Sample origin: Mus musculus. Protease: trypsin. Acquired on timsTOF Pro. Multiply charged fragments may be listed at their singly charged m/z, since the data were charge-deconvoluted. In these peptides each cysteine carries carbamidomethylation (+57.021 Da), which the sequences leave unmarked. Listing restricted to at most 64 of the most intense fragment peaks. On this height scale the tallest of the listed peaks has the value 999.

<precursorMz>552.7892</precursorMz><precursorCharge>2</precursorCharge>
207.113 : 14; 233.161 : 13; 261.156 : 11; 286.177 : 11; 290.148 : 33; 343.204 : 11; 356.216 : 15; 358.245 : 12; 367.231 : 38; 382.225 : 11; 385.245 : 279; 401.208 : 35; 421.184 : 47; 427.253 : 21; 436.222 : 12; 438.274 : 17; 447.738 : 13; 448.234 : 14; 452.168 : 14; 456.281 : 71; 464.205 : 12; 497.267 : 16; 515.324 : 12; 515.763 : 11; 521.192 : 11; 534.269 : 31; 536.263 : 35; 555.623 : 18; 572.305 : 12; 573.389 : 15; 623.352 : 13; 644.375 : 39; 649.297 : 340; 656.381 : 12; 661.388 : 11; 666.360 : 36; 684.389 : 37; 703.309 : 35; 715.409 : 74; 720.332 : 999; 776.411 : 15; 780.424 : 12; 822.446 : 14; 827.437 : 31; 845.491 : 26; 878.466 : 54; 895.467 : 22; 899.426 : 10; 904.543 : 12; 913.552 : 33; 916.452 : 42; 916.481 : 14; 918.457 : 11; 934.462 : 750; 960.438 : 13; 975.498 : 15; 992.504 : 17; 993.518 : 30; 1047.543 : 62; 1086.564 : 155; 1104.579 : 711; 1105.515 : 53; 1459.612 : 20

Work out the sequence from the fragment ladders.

A neutral mass of 1103.564 Da follows from the precursor at m/z 552.7892 with charge 2+.

In the y series, reading runs from the C-terminus and begins at water plus a proton (19.018):
y2 290.148: +271.130 = a gap that fits D + R (order open)
y3 421.184: +131.036 = M
y4 534.269: +113.085 = L/I
y5 649.297: +115.028 = D
y6 720.332: +71.035 = A
y(n) 934.462: +214.130 = a gap that fits L/I + T (order open)
y(n) 1047.543: +113.081 = L/I
Between the last y ion and the whole peptide (MH+): 57.03 = G

b ladder (N-terminus first), start = proton (1.007):
b(n) 385.245: +384.238 = residues not identified by this step
b(n) 456.281: +71.036 = A
b(n) 684.389: +228.108 = a gap that fits D + L/I, or E + V, or M + P (order open)
Mass difference, last b ion to MH+ minus H2O: 402.17 = residues not identified by this step

From these steps alone: GL<214.130>ADLM<271.130>. Each L may be isoleucine.

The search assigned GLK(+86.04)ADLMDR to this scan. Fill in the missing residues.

K(+86.04) weighs 214.132, for the gap of 214.130.
DR weighs 271.128, for the gap of 271.130.
Total: 1103.564 Da calculated, 1103.564 Da from the precursor.

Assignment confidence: probable, 90%
Interpreted peaks:
| m/z | ion |
|---|---|
| 720.332 | y6 |
| 934.462 | y7 |
| 649.297 | y5 |
| 385.245 | b3 |
| 456.281 | b4 |
| 1047.543 | y8 |
| 421.184 | y3 |
| 916.452 | y7-H2O |
| 367.231 | b3-H2O |
| 684.389 | b6 |
| 703.309 | y6-NH3 |
| 290.148 | y2 |
| 534.269 | y4 |
| 438.274 | b4-H2O |
| 515.763 | y8-NH3^2 |
| 286.177 | internal K(+86.04)A |